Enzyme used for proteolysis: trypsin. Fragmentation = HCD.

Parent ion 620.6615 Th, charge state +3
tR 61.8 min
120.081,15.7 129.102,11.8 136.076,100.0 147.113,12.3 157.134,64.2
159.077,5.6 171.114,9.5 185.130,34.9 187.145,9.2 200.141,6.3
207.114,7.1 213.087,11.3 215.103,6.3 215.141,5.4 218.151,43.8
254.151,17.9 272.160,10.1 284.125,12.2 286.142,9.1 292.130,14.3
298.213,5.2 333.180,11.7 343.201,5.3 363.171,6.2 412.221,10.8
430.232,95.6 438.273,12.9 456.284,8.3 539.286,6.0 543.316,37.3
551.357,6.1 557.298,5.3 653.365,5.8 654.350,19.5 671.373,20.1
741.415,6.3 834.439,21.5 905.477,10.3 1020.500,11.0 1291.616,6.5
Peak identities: 147.11: y1 +K, 218.15: y2 +A, 333.18: y3 +D, 430.23: y4 +P, 543.32: y5 +L, 272.16: y5++, 671.37: y6 +Q, 834.44: y7 +Y, 905.48: y8 +A, 1020.50: y9 +D, 1291.62: y12 +GDV, 185.13: b2 +AI, 298.21: b3 +I, 456.28: b5 +GT, 741.42: b8 +IGD, 129.10: y1-H2O, 200.14: y2-H2O, 412.22: y4-H2O, 653.37: y6-H2O, 654.35: y6-NH3, 438.27: b5-H2O, 551.36: b6-H2O, 157.13: a2, 159.08: int(GT), 171.11: int(IG), 187.15: int(TI-CO), 213.09: int(PD), 215.10: int(DV), 215.14: int(TI), 284.13: int(PDA), 286.14: int(IGD), 292.13: int(YQ), 136.08: immonium Y
Potential peptides:
* AIIGTIGDVDAYQLPDAK 99%
Molecular formula: C83H134N20O28
Monoisotopic mass: 1858.9676 Da
Mass error: -2.7 ppm
Bond coverage: 14 of 17
Observed mass: 1858.963 Da
Order not fixed by the main ion series: A1-I2, G4-T5, G7-D8